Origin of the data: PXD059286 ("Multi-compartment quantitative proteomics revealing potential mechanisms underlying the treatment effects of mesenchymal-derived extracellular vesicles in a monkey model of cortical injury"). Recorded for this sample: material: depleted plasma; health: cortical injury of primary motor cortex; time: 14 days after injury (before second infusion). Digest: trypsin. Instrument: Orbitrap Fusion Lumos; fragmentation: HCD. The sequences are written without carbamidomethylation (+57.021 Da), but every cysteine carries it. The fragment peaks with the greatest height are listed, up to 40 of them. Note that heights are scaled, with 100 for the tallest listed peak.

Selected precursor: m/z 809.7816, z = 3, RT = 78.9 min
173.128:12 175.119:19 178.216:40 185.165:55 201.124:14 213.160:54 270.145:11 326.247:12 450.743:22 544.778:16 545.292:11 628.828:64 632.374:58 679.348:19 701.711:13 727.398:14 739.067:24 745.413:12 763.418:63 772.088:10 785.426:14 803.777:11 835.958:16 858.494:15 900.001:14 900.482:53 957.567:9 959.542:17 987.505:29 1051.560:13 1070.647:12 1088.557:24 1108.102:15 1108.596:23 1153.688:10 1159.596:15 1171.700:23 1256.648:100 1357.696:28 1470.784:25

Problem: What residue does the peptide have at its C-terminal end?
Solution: R (arginine).

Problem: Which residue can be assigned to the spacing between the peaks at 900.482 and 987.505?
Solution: That is a gap of 87.023, so it matches serine (S) (residue mass 87.032).

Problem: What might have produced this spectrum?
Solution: LVLSSEKTVLTPATSHMGSVTIR
Est. probability: 99%

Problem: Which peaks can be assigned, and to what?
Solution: 175.119 [y1 +R]; 632.374 [y6]; 763.418 [y7 +M]; 900.482 [y8 +H]; 450.743 [y8++]; 987.505 [y9 +S]; 1088.557 [y10 +T]; 544.778 [y10++]; 1159.596 [y11 +A]; 1256.648 [y12 +P]; 628.828 [y12++]; 1357.696 [y13 +T]; 679.348 [y13++]; 1470.784 [y14 +L]; 785.426 [y15++ +V]; 835.958 [y16++ +T]; 900.001 [y17++ +K]; 1051.560 [y20++ +SSE]; 1108.102 [y21++ +L]; 739.067 [y21+++]; 772.088 [y22+++ +V]; 213.160 [b2 +LV]; 326.247 [b3 +L]; 858.494 [b8]; 957.567 [b9 +V]; 1070.647 [b10 +L]; 1171.700 [b11 +T]; 745.413 [y7-H2O]; 1153.688 [b11-H2O]; 185.165 [a2]; 803.777 [precursor-H2O+++]; 173.128 [LS-CO internal]; 201.124 [LS internal]; 270.145 [TPA internal]; 1108.596 [y21++ M+1]